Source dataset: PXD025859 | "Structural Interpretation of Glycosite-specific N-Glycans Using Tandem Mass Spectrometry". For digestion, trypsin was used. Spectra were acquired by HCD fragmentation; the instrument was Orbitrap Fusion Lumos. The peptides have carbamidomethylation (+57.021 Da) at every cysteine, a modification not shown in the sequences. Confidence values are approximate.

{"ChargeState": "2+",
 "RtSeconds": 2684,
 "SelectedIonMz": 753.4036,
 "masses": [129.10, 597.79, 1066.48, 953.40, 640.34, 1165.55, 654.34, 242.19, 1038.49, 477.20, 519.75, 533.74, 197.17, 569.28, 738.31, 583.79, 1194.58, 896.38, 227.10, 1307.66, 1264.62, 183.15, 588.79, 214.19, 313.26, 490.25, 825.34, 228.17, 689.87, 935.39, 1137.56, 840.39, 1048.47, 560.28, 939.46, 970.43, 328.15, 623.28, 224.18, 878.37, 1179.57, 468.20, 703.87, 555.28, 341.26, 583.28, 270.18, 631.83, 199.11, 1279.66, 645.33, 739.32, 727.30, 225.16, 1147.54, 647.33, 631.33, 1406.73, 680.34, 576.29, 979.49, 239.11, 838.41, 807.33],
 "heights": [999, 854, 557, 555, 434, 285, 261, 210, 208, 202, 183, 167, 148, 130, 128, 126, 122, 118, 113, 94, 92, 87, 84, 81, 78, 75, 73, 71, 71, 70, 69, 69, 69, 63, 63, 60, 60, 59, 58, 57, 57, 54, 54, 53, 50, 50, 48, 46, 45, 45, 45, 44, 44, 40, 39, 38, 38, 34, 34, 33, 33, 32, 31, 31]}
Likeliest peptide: VKLRAEEVESMSK - high
Mods: none
Chemical formula: C63H112N18O22S
Share of listed intensity explained: 20%
Cleavages seen: 3 of 12
Source protein: Fas-binding factor 1 (FBF1, Q8TES7)
Residues: 970-982
Protein's organism: Homo sapiens
Order taken from the database: R4-K13
Marked peaks:
ion	m/z
y1-18	129.10
y10	1165.55
a3	313.26
b2	228.17
y12(2+)	703.87
b3	341.26
y10(2+)	583.28
y10-18	1147.54
y12	1406.73